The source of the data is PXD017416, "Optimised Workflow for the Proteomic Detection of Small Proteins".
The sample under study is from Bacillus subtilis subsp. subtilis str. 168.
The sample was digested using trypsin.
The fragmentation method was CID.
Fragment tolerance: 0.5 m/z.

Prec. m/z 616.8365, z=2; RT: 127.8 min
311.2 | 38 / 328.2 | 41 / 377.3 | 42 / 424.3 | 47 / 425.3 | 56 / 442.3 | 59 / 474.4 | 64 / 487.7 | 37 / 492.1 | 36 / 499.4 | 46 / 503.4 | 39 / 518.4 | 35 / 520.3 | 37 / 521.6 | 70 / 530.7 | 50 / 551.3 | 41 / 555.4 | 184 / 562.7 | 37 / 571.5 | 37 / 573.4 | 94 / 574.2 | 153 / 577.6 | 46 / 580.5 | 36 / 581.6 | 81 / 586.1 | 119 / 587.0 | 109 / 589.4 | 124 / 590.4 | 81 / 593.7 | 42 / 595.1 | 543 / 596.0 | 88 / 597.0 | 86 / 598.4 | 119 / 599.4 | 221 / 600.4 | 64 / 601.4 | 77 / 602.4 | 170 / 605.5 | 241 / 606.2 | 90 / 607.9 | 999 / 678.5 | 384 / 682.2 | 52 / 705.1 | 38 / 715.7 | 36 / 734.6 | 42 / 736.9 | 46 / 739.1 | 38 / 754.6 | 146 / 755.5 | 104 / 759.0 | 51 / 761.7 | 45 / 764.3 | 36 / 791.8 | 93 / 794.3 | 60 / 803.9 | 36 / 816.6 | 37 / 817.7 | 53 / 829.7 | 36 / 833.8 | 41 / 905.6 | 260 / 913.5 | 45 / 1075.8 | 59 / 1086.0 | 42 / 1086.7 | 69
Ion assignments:
474.4,y4
678.5,y6 +GF
905.6,y8 +NI
1075.8,y10 +GI
328.2,b3 +(+43.01)-NGI
442.3,b4 +N
555.4,b5 +I
1086.7,b10
311.2,b3-NH3
424.3,b4-H2O
425.3,b4-NH3
607.9,precursor-H2O 2+
Possible peptides:
1) (+43.01)-NGINIGFDLVK (strong, 85%)
Modified residues: carbamylation on the N-terminus; Formula: C55H89N15O17; Monoisotopic mass: 1231.6561 Da; Error: +1.9 ppm; Share of listed intensity explained: 35%; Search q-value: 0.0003; Protein match: Glutamine--fructose-6-phosphate aminotransferase [isomerizing] (glmS, P0CI73); Protein positions: 420-430; Protein's organism: Bacillus subtilis; Measured neutral mass: 1231.658 Da